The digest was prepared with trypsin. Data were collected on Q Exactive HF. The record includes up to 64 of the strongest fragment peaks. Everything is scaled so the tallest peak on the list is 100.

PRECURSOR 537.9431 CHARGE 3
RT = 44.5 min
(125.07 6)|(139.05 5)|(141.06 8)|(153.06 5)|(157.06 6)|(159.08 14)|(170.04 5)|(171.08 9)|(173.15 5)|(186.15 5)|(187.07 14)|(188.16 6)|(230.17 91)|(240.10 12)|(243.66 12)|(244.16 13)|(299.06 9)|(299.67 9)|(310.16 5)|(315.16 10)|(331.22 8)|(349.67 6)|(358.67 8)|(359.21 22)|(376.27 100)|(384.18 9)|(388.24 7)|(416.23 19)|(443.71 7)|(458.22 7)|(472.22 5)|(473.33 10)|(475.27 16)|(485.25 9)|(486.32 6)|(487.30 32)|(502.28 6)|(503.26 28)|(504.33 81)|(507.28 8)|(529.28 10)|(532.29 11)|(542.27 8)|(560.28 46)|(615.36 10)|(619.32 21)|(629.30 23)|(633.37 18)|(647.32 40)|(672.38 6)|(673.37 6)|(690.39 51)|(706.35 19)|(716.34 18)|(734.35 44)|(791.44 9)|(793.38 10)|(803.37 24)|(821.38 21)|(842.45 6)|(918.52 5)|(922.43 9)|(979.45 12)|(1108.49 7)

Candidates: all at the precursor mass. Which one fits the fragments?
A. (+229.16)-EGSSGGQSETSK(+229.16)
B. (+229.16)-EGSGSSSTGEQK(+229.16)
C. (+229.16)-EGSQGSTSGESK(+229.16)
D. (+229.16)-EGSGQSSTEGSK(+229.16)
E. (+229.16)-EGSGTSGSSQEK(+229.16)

B.

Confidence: 99%
Fragment annotation:
376.27  y1
504.33  y2
633.37  y3
690.39  y4
791.44  y5
359.21  b1
416.23  b2
503.26  b3
560.28  b4
647.32  b5
734.35  b6
821.38  b7
922.43  b8
979.45  b9
1108.49  b10
486.32  y2-H2O
487.30  y2-NH3
244.16  y2-NH3(2+)
615.36  y3-H2O
672.38  y4-H2O
673.37  y4-NH3
485.25  b3-H2O
542.27  b4-H2O
629.30  b5-H2O
716.34  b6-H2O
803.37  b7-H2O
331.22  a1
388.24  a2
475.27  a3
532.29  a4
619.32  a5
706.35  a6
793.38  a7
141.06  internal-TG-H2O
159.08  internal-TG
187.07  internal-GE
230.17  cleaved tag